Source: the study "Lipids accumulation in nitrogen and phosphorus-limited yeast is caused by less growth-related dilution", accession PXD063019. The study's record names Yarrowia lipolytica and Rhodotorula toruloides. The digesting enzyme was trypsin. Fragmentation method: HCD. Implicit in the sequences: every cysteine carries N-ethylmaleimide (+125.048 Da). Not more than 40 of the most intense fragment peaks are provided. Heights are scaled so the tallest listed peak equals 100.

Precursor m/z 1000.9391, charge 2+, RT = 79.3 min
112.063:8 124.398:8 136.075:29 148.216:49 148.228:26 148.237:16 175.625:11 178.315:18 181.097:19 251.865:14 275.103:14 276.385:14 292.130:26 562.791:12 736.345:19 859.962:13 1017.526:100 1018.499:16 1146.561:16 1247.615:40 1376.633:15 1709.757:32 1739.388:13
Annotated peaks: 736.35 is y5, 1017.53 is y8 +PLA, 1146.56 is y9 +E, 1247.62 is y10 +T, 1376.63 is y11 +E, 1709.76 is y14 +SDM, 292.13 is b2 +YQ, 275.10 is b2-NH3, 136.08 is imm. Y
Peptide: YQSDMETEPLASCVFR
Reliability: 0.90
Other possibilities: none found
PTMs: only the fixed ones; Elemental formula: C86H129N21O30S2; Precursor error: -1.0 ppm; Bond coverage: 6 of 15; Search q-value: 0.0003; Source protein: Eukaryotic translation initiation factor 3 subunit D (FGENESH: predicted gene_5.16, A0A0K3CDI2); Protein positions: 391-406; Measured neutral mass: 1999.864 Da; Peptide ends: one end was not made by the enzyme